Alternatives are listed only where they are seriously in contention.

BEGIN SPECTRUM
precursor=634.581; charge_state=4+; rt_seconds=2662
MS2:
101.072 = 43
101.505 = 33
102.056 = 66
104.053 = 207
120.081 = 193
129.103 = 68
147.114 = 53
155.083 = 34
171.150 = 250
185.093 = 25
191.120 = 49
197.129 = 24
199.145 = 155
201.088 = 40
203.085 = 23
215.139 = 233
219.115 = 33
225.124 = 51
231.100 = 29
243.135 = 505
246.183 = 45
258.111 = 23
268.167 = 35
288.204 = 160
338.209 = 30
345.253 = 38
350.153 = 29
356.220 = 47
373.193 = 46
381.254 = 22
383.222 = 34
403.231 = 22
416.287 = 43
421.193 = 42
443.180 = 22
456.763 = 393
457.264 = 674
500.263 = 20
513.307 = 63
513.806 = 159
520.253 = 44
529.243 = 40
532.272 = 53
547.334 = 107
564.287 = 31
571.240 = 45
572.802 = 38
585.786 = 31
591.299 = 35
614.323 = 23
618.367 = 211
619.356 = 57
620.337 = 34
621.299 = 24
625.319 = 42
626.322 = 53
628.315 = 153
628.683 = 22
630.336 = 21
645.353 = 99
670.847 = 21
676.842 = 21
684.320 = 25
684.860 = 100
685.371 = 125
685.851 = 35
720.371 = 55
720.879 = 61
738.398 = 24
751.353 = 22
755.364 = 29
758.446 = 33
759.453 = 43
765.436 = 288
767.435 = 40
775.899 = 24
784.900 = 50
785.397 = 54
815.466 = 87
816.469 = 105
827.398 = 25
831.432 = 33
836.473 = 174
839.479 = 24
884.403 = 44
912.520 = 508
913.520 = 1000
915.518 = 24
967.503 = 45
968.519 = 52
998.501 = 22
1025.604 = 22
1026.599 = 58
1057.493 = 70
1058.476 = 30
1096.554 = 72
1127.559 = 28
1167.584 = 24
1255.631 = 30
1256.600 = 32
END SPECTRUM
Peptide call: VVTEKQPSEEQLAEMAFAMAVVK, 0.99
Elemental formula: C111H183N27O36S2; Monoisotopic mass: 2534.2760 Da; Bond coverage: 15 of 22; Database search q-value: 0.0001; Order taken from the database: T3-E9
Marked peaks: 101.07 -> immonium Q; 102.06 -> immonium E; 104.05 -> immonium M; 120.08 -> immonium F; 129.10 -> y1-H2O; 147.11 -> y1; 171.15 -> a2; 199.15 -> b2; 246.18 -> y2; 345.25 -> y3; 350.15 -> internal-MAF; 373.19 -> internal-AMAV; 383.22 -> y7 2+; 416.29 -> y4; 421.19 -> internal-MAFA; 443.18 -> internal-PSEE; 547.33 -> y5; 564.29 -> b10 2+; 571.24 -> internal-PSEEQ; 618.37 -> y6; 628.32 -> b11 2+; 630.34 -> p-NH3 4+; 684.32 -> internal-PSEEQL; 684.86 -> b12 2+; 720.37 -> b13 2+; 720.88 -> b13 2+ M+1; 765.44 -> y7; 775.90 -> b14-H2O 2+; 784.90 -> b14 2+; 785.40 -> b14 2+ M+1; 836.47 -> y8; 967.50 -> y9; 998.50 -> b9; 1096.55 -> y10; 1127.56 -> b10; 1167.58 -> y11; 1255.63 -> b11
Likely also present: ELLPGLLEDLR, charge 2, m/z 634.37; its peaks: 243.14 -> b2; 288.20 -> y2; 356.22 -> b3; 403.23 -> y3; 532.27 -> y4; 758.45 -> y6; 815.47 -> y7; 912.52 -> y8; 1025.60 -> y9

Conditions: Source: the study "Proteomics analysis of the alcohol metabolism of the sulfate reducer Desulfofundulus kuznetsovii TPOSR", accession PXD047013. The sample under study is from Desulfofundulus sp. TPOSR. Recorded for this sample: strain: TPOSR (DSM 110707); genome: GCF_011393055.1; material: cells; treatment: lactate (20 mM) as electron donor; time: mid-exponential phase. The digestion used trypsin. Instrument: Orbitrap Exploris 480 (fragmentation by HCD).